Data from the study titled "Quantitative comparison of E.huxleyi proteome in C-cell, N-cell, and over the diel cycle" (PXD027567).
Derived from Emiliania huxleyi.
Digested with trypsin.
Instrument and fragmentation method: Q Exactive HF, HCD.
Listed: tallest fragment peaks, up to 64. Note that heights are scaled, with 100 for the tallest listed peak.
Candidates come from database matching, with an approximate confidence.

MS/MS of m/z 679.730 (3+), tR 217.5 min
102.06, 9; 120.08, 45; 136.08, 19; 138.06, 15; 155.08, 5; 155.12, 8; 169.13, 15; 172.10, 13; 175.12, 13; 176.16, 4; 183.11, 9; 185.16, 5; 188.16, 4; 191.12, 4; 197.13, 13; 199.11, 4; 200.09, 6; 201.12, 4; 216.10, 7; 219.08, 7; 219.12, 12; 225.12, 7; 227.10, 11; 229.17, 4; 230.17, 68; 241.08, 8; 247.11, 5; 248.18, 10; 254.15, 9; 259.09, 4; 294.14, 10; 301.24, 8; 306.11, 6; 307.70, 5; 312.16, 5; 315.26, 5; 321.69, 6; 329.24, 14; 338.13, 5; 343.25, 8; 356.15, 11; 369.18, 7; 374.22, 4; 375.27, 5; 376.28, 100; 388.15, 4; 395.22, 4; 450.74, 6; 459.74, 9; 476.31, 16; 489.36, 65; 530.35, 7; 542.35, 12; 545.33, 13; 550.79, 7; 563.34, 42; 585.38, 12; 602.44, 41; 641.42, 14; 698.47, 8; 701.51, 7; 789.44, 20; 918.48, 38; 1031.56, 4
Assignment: [+229.1629]-VFSPEEISAM[+15.9949]VLIK[+229.1629]
Estimated confidence: 0.99
Close rivals: none
PTMs: a TMT 6/10/11-plex tag on the N-terminus, oxidation on M10 and a TMT 6/10/11-plex tag on K14 | Calculated mass: 2036.1633 Da | Explained intensity: 66% | Order taken from the database: P4-E5, S8-M10
Identified fragments:
* 376.28 = y1 +K[+229.1629]
* 489.36 = y2 +I
* 602.44 = y3 +L
* 701.51 = y4 +V
* 329.24 = b1 +[+229.1629]-V
* 476.31 = b2 +F
* 563.34 = b3 +S
* 789.44 = b5 +PE
* 918.48 = b6 +E
* 1031.56 = b7 +I
* 545.33 = b3-H2O
* 301.24 = a1
* 183.11 = internal-IS-H2O
* 199.11 = internal-PE-CO
* 201.12 = internal-IS
* 219.08 = internal-AM[+15.9949]
* 219.12 = internal-M[+15.9949]V-CO
* 227.10 = internal-PE
* 241.08 = internal-EE-H2O
* 247.11 = internal-M[+15.9949]V
* 259.09 = internal-EE
* 306.11 = internal-SAM[+15.9949]
* 338.13 = internal-PEE-H2O
* 356.15 = internal-PEE
* 102.06 = imm. E
* 120.08 = imm. F
* 230.17 = intact tag